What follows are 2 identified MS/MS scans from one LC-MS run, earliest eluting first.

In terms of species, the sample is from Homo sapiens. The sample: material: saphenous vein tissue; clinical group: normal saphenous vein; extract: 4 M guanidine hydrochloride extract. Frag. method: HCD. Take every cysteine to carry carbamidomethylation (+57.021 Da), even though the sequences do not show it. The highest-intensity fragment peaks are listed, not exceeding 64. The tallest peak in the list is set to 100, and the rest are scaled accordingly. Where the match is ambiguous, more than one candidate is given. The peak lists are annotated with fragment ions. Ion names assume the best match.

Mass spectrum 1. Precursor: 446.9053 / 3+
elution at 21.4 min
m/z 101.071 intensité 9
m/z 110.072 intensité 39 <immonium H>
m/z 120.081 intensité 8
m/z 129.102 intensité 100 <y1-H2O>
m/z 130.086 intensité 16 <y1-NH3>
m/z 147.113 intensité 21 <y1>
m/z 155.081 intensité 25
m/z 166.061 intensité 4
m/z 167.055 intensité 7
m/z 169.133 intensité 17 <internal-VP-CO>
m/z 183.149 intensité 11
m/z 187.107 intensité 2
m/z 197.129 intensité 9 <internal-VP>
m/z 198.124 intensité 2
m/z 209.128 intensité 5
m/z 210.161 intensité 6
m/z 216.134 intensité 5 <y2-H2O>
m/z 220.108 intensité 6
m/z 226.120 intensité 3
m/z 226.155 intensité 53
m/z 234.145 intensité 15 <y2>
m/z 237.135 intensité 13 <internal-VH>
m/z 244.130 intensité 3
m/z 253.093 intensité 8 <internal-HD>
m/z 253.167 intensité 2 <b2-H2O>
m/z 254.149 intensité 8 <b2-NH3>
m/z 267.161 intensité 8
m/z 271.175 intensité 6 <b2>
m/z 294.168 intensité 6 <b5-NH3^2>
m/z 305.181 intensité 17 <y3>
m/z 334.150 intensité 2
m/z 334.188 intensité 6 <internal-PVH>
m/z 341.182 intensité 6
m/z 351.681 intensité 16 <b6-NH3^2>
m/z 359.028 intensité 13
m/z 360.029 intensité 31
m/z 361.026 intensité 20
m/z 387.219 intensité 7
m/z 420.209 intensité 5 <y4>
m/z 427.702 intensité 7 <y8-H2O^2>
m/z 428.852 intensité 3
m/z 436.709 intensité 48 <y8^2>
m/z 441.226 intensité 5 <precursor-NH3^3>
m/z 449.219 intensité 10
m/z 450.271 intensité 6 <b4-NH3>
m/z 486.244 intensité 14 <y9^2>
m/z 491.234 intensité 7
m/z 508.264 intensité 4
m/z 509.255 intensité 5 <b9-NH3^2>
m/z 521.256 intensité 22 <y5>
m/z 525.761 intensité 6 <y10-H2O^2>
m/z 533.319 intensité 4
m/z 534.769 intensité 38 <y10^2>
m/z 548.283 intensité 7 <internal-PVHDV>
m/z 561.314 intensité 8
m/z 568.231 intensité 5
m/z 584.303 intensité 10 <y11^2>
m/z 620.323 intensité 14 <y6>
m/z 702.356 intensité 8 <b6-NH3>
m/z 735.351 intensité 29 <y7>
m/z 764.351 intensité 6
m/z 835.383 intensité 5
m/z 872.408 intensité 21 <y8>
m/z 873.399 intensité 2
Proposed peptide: (carb)-KVPVHDVTDASK
How sure: secure
Precursor error: +0.1 ppm; Backbone bonds with an ion: 11 of 11; Residues the ladder does not order: none

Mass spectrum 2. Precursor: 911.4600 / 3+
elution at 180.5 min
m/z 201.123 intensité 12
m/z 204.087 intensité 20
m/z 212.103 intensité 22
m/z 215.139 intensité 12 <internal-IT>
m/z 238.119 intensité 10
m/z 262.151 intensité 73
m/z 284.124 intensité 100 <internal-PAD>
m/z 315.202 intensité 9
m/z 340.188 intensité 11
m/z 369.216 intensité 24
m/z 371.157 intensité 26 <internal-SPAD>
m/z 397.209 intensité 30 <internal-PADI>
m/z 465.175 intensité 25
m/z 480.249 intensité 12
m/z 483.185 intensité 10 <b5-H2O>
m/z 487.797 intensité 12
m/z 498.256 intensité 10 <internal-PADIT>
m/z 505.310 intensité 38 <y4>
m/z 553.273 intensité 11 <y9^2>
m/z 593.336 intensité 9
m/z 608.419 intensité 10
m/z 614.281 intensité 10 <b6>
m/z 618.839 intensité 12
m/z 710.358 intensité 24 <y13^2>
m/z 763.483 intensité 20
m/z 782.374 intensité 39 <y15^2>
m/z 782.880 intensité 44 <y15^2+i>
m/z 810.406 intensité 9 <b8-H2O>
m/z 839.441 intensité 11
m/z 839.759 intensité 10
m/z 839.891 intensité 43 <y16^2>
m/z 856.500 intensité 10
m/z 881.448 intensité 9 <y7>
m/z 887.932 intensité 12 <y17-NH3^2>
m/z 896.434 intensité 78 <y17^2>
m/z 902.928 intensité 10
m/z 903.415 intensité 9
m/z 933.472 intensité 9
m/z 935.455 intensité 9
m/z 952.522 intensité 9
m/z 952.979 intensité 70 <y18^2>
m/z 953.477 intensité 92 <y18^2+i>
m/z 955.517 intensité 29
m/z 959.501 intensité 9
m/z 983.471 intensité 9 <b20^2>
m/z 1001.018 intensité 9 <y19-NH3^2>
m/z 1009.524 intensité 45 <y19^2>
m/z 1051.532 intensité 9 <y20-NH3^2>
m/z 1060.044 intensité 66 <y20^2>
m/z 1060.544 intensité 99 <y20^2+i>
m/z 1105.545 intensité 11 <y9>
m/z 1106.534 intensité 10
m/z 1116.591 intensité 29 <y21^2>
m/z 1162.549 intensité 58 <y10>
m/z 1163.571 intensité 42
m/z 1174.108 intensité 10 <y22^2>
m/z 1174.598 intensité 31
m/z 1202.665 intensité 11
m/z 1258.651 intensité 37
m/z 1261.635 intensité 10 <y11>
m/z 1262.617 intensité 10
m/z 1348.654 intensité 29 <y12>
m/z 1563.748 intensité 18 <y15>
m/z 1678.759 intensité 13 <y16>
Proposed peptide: (carb)-SSPADITILLDGSASVGSHNFDTTKR
How sure: probable
Precursor error: +6.2 ppm; Backbone bonds with an ion: 16 of 25; Residues the ladder does not order: S1-A4, G12-S13, S18-H19, F21-D22, T23-R26